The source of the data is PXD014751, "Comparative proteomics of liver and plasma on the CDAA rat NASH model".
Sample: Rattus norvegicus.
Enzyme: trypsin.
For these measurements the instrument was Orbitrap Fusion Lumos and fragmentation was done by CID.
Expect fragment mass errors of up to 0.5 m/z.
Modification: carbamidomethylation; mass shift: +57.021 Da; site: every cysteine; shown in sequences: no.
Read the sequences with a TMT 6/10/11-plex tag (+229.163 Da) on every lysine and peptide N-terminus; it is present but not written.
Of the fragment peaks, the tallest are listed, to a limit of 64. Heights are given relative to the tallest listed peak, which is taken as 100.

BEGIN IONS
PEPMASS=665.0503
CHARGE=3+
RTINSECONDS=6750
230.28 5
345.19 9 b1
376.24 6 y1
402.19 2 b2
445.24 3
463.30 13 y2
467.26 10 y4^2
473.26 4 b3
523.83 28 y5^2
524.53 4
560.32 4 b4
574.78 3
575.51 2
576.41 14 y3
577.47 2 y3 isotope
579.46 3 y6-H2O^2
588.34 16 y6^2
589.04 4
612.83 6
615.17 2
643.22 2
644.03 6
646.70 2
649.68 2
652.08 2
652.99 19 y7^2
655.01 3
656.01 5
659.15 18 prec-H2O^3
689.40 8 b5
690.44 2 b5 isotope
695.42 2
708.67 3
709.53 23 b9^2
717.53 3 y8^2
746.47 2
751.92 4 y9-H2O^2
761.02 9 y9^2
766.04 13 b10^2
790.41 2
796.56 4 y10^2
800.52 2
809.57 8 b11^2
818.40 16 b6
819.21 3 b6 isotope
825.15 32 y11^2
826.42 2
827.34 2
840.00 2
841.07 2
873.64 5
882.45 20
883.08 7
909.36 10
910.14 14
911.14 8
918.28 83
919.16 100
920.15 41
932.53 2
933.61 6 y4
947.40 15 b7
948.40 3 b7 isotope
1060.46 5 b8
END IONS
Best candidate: DGASEEEIKLSK (99%)
Theoretical neutral mass: 1992.1348 Da; Mass error: -2.9 ppm; Matched intensity: 46%; Bond coverage: 11 of 11; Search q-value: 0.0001; Residues whose order the peaks leave open: none